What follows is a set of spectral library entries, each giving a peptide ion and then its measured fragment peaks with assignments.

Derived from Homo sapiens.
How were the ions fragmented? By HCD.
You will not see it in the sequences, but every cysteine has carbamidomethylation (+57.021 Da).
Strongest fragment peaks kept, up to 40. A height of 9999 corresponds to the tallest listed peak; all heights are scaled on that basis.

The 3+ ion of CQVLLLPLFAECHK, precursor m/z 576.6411
110.0722;1205 [H immonium] / 120.0814;5566 [F immonium] / 129.1025;1230 [y1-H2O] /
133.0434;2573 [a1] / 133.0863;4314 / 136.0762;2091 /
147.1133;969 [y1] / 177.1128;1183 / 178.0515;537 /
178.0656;3296 / 181.0613;1138 / 183.1498;5400 [internal LP-CO] /
199.1811;1405 [internal LL-CO] / 200.1398;1643 [internal QV-CO] / 211.1447;2951 [internal LP] /
213.1600;2084 [internal VL] / 227.1769;2026 [internal LL] / 228.1355;934 [internal QV] /
272.0702;929 [b2-NH3] / 284.1721;1880 [y2] / 289.0969;4738 [b2] /
326.2443;2152 [internal VLL] / 388.1675;3230 [b3] / 396.1775;523 [y6++] /
412.7397;998 / 437.2767;571 / 444.2026;1999 [y3] /
501.2490;9999 [b4] / 557.7900;985 [y9++] / 573.2425;1844 [y4] /
586.3365;1067 [a5] / 597.3135;589 [b5-NH3] / 614.3331;4387 [b5] /
644.2850;3693 [y5] / 645.2745;1384 / 727.4174;3625 [b6] /
791.3530;7450 [y6] / 793.3483;551 / 904.4318;2500 [y7] /
1001.4919;8066 [y8]
Probability: 99%

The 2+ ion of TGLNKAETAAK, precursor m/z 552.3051
127.0860;1086 / 129.1016;9999 [y1-H2O] / 130.0857;4067 [y1-NH3] /
147.1121;7742 [y1] / 159.0759;1991 [b2] / 169.0967;1170 /
175.1182;2887 / 195.1122;984 / 200.1387;1534 [y2-H2O] /
217.1366;1101 / 218.1488;3648 [y2] / 226.1180;1750 /
226.1539;1208 / 228.1333;2746 [internal LN] / 243.1441;2528 [internal NK] /
254.1601;1442 / 272.1591;1735 [b3] / 289.1865;1391 [y3] /
373.1698;1082 [internal AETA] / 386.2018;1454 [b4] / 390.2337;2025 [y4] /
399.2092;1170 [b8-H2O++] / 408.2153;1957 [b8++] / 416.7279;2702 [y8++] /
421.2536;1664 / 438.2787;4285 / 473.2706;1986 [y9++] /
501.7791;2652 [y10++] / 519.2735;1839 [y5] / 535.3319;3255 /
543.7897;1694 [precursor-NH3++] / 572.3015;1955 [y6-H2O] / 590.3104;6674 [y6] /
660.3794;1453 / 714.3757;1190 [b7] / 718.4034;2664 [y7] /
797.4073;1188 [b8-H2O] / 815.4192;1732 [b8] / 832.4462;3875 [y8] /
945.5289;987 [y9]
Probability: 99%

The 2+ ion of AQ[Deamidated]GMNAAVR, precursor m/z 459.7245
155.0811;805 / 161.0740;180 / 167.0548;173 /
169.1327;337 / 173.0917;3791 [a2] / 175.1184;699 [y1] /
197.1282;257 / 201.0865;3579 [b2] / 225.0429;228 /
239.0945;346 / 258.1078;1366 [b3] / 274.1868;419 [y2] /
294.1465;152 / 295.1028;176 / 299.0598;265 /
313.1489;641 / 345.2234;965 [y3] / 359.6851;216 [y7++] /
361.1537;206 [a4] / 369.1219;174 / 389.1469;198 [b4] /
416.2604;1046 [y4] / 424.2072;260 [y8++] / 429.2006;575 /
441.1251;350 / 441.7152;441 / 442.2101;248 /
449.1319;325 / 450.1306;1171 / 450.7190;525 [precursor-H2O++] /
485.1802;183 [b5-H2O] / 513.2765;183 [y5-NH3] / 530.3032;3257 [y5] /
661.3426;749 [y6] / 701.3365;159 [y7-NH3] / 718.3643;9999 [y7] /
723.3339;424 / 829.3988;249 / 847.4075;249 [y8] /
895.2746;165
Probability: 99%

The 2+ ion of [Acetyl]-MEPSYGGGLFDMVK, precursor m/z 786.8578
102.0553;6694 [E immonium] / 104.0532;2895 [M immonium] / 120.0808;2159 [F immonium] /
129.1024;2148 [y1-H2O] / 130.0865;1863 [y1-NH3] / 136.0756;4087 [Y immonium] /
146.0636;3930 [a1] / 147.0762;992 / 147.1128;2275 [y1] /
157.0970;3559 [internal PS-CO] / 167.0816;2203 [internal PS-H2O] / 174.0583;5600 [b1] /
185.0922;6401 [internal PS] / 223.1074;1736 / 233.1284;1864 /
242.1503;881 / 244.0929;955 / 246.1810;1772 [y2] /
261.1237;2088 / 270.1448;2125 / 294.1816;908 /
303.1007;2446 [b2] / 311.1715;1878 / 312.1553;885 /
330.1448;1889 / 377.2205;893 [y3] / 427.2317;934 /
469.1750;904 [b4-H2O] / 492.2498;946 [y4] / 635.8108;9999 [y12++] /
681.3381;3740 / 735.3677;928 [y6-NH3] / 809.4210;950 [y7] /
822.3953;1082 / 866.4443;2602 [y8] / 923.4658;9564 [y9] /
1086.5332;4421 [y10] / 1151.5259;1942 / 1173.5608;3715 [y11] /
1270.6167;6284 [y12]
Probability: 99%